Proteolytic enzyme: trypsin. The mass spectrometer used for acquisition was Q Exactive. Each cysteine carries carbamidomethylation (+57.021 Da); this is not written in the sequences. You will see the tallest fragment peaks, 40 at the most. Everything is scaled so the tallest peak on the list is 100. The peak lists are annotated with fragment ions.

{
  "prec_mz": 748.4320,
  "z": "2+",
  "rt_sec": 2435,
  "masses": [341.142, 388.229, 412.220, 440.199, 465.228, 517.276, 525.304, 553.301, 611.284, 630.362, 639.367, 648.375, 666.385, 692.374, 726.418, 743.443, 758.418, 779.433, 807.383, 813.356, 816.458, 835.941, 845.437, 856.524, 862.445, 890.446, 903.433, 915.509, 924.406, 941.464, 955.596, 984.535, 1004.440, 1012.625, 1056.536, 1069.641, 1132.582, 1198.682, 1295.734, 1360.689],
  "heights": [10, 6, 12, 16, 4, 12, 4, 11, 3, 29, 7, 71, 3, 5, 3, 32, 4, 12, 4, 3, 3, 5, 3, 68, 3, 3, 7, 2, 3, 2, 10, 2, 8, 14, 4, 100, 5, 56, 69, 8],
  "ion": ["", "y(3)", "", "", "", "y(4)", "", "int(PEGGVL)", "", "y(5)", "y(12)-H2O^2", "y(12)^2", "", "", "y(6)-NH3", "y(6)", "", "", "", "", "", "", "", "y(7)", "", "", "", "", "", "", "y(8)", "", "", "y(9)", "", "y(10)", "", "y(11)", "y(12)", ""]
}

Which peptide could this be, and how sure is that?
SLPEGGVLLLENVR (99%)

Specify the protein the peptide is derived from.
Phosphoglycerate kinase 1, chloroplastic (PGK1, Q9LD57), residues 184 to 197; it is shared, with other genes numbering 2.